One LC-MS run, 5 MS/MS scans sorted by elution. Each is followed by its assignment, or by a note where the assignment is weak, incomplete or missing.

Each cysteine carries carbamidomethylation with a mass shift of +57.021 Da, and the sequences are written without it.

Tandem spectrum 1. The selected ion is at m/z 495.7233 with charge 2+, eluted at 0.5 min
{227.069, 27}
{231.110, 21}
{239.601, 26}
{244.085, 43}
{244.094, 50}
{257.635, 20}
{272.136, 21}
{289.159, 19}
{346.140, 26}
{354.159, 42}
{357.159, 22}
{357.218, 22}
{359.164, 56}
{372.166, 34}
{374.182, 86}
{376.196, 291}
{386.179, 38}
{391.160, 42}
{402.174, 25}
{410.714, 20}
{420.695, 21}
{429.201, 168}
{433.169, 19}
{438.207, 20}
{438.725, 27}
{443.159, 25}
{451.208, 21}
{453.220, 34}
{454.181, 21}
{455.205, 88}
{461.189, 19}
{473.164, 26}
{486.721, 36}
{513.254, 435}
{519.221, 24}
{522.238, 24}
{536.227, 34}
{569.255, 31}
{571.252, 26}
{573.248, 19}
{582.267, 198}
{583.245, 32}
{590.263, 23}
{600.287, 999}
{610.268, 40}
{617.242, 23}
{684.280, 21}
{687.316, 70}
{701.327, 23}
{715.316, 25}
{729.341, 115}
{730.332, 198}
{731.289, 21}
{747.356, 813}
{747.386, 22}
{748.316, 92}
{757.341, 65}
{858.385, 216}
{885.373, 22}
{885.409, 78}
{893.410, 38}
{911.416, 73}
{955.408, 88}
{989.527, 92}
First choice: DQFSHSNR - 99%
Monoisotopic mass: 989.4315 Da
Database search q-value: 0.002
Fragment assignments: [(227.069, "b2-17"), (244.094, "b2"), (272.136, "y2-17"), (354.159, "internal FSH-18"), (372.166, "internal FSH"), (374.182, "y6^2"), (376.196, "y3"), (391.160, "b3"), (429.201, "y7-18^2"), (438.207, "y7^2"), (486.721, "precursor-18^2"), (513.254, "y4"), (600.287, "y5"), (684.280, "b6-18"), (729.341, "y6-18"), (730.332, "y6-17"), (747.356, "y6"), (858.385, "y7-17")]

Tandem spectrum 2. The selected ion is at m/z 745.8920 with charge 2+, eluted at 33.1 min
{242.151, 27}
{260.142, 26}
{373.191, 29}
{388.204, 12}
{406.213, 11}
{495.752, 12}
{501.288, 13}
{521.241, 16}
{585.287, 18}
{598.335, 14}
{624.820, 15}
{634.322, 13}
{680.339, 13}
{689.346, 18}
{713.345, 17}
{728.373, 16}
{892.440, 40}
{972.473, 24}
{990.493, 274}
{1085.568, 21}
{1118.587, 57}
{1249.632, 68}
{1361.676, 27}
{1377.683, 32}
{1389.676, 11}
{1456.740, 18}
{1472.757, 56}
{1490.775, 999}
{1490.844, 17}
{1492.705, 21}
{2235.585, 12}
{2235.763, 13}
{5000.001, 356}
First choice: LQMKPGTTLDQMK - 99%
Monoisotopic mass: 1489.7633 Da
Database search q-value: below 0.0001
Fragment assignments: [(242.151, "b2"), (260.142, "y2-18"), (373.191, "b3"), (388.204, "y3-18"), (406.213, "y3"), (495.752, "y9^2"), (501.288, "b4"), (521.241, "y4"), (585.287, "internal PGTTLD"), (598.335, "b5"), (634.322, "y5"), (680.339, "y12-18^2"), (689.346, "y12^2"), (972.473, "y9-18"), (990.493, "y9"), (1085.568, "b10"), (1118.587, "y10"), (1249.632, "y11"), (1377.683, "y12"), (1490.775, "precursor")]

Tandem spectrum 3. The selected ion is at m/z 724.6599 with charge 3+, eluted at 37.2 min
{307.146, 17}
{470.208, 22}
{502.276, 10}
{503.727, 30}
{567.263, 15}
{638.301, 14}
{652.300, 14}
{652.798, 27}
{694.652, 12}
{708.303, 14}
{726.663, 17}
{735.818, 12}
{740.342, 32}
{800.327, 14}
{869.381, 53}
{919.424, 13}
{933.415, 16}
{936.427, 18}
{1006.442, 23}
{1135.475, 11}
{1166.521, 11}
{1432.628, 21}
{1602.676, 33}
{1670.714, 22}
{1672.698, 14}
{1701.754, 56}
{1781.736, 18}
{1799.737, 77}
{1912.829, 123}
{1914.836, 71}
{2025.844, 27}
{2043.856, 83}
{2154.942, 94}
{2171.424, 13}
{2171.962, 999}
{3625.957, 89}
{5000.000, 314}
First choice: KMLEAM[Oxidation]TMAEHEGQVYCK - 45%; alternatively KMLEAMTM[Oxidation]AEHEGQVYCK - 40%
Fragment assignments, taking the likeliest candidate: [(307.146, "y2"), (470.208, "y3"), (502.276, "b4"), (503.727, "b9-17^2"), (800.327, "y13^2"), (933.415, "b16^2"), (1006.442, "b9-17"), (1135.475, "b10-17"), (1670.714, "y14"), (1781.736, "y15-18"), (1799.737, "y15"), (1912.829, "y16"), (2025.844, "b17"), (2043.856, "y17"), (2171.962, "precursor")]

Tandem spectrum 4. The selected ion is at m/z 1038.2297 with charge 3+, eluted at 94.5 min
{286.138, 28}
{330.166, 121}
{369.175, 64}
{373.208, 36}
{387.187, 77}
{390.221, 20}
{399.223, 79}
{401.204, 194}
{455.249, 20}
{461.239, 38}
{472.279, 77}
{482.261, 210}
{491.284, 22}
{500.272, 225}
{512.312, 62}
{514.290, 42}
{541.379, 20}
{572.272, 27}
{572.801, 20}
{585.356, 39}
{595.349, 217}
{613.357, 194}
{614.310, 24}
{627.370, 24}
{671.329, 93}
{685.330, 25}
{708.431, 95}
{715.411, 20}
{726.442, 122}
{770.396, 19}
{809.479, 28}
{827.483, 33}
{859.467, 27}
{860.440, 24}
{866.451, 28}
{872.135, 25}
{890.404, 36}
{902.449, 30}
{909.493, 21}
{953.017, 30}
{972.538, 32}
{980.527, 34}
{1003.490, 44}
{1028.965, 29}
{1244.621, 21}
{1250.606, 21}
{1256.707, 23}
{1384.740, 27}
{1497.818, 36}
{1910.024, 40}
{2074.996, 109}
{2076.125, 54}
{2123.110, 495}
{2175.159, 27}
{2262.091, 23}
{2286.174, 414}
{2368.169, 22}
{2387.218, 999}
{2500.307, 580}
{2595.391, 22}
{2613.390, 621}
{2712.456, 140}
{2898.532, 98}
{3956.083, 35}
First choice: TIDAVLITYPDIYHLGALPYLVGHCGLK - 99%
Monoisotopic mass: 3111.6467 Da
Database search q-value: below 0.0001
Fragment assignments: [(286.138, "internal DAV"), (330.166, "b3"), (373.208, "a4"), (399.223, "internal IDAV"), (401.204, "b4"), (472.279, "a5"), (482.261, "b5-18"), (491.284, "internal LITY"), (500.272, "b5"), (595.349, "b6-18"), (613.357, "b6"), (614.310, "y5"), (671.329, "y6"), (708.431, "b7-18"), (726.442, "b7"), (770.396, "y7"), (809.479, "b8-18"), (827.483, "b8"), (866.451, "y8-17"), (972.538, "b9-18"), (1384.740, "y13"), (1497.818, "y14"), (2123.110, "y19"), (2286.174, "y20"), (2387.218, "y21"), (2500.307, "y22"), (2595.391, "y23-18"), (2613.390, "y23"), (2712.456, "y24"), (2898.532, "y26")]

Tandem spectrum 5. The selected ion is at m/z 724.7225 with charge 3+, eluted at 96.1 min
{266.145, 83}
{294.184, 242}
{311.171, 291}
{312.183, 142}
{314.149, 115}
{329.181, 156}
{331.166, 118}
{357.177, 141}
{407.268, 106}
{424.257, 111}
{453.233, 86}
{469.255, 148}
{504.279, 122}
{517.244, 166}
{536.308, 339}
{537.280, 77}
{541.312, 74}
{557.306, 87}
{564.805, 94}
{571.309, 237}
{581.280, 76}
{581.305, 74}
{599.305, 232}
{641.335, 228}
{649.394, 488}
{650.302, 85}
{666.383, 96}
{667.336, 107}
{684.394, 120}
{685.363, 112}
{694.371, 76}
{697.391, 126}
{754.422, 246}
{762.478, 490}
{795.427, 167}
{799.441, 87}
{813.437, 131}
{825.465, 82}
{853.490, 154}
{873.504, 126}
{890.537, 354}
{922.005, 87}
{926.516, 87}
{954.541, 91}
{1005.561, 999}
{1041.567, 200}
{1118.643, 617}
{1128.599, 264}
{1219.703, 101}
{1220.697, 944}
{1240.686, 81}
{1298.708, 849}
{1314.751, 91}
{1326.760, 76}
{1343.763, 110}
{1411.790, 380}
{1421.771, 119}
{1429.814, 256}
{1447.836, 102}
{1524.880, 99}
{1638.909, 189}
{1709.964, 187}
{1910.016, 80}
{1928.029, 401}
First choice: MISMANLLGLSSTVIHSIER - 99%
Monoisotopic mass: 2171.1442 Da
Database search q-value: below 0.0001
Fragment assignments: [(314.149, "b3-18"), (469.255, "y8-17^2"), (504.279, "y4"), (564.805, "y10^2"), (641.335, "y5"), (697.391, "y13-18^2"), (754.422, "y6"), (853.490, "y7"), (954.541, "y8"), (1041.567, "y9"), (1128.599, "y10"), (1298.708, "y12"), (1411.790, "y13"), (1524.880, "y14"), (1638.909, "y15"), (1709.964, "y16"), (1910.016, "y18-18"), (1928.029, "y18")]

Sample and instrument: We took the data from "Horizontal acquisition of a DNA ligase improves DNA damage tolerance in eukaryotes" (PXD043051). The sample originates from Adineta vaga. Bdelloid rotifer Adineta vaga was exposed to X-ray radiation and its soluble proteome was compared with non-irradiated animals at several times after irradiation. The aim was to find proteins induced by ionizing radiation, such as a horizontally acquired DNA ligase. Sample details: material: whole animal soluble protein extract. The peptides come from proteins digested with trypsin. Acquisition was done on timsTOF Pro.